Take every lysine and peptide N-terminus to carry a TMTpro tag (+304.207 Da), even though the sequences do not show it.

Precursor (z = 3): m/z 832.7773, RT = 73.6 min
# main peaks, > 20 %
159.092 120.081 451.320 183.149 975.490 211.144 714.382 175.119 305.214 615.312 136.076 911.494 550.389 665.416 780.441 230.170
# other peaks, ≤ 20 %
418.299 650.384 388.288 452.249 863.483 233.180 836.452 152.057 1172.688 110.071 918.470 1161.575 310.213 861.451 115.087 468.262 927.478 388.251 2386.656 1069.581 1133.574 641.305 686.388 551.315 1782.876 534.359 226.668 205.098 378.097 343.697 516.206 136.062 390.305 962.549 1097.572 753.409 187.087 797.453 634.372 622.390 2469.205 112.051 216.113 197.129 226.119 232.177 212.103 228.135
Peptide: M(+15.99)YVFGGWVPLVM(+15.99)DDVK
Estimated confidence: 0.99
Alternatives: none
Modified residues: oxidation on M1 and oxidation on M12
Chemical formula: C104[13C]14H180N20[15N]4O30S2
Monoisotopic mass: 2495.3090 Da
Explained intensity: 70%
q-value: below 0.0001
Protein match: Host cell factor 1 (HCFC1, P51610)
Organism: Homo sapiens
Precursor neutral mass: 2495.310 Da
Order taken from the database: V8-V11
Fragment assignments: 120.081 is immonium F, 136.076 is immonium Y, 159.092 is immonium W, 183.149 is internal-PL-CO, 197.129 is internal-VP, 205.098 is internal-FG, 211.144 is internal-PL, 305.214 is cleaved tag, 310.213 is internal-VPL, 378.097 is internal-M(+15.99)DD, 451.320 is y1, 452.249 is b1, 550.389 is y2, 551.315 is b2-CH4SO, 615.312 is b2, 650.384 is b3-CH4SO, 665.416 is y3, 686.388 is a3, 714.382 is b3, 780.441 is y4, 797.453 is b4-CH4SO, 861.451 is b4, 863.483 is y5-CH4SO, 911.494 is b6-CH4SO, 918.470 is b5, 927.478 is y5, 962.549 is y6-CH4SO, 975.490 is b6, 1097.572 is b7-CH4SO, 1133.574 is a7, 1161.575 is b7, 1172.688 is y8-CH4SO

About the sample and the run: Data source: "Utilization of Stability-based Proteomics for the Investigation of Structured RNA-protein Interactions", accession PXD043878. Organism of origin: Homo sapiens. Sample conditions: strain: LNCaP; material: nuclear lysate. Proteins were digested with trypsin. MS2 spectra: HCD, acquired on Orbitrap Exploris 480.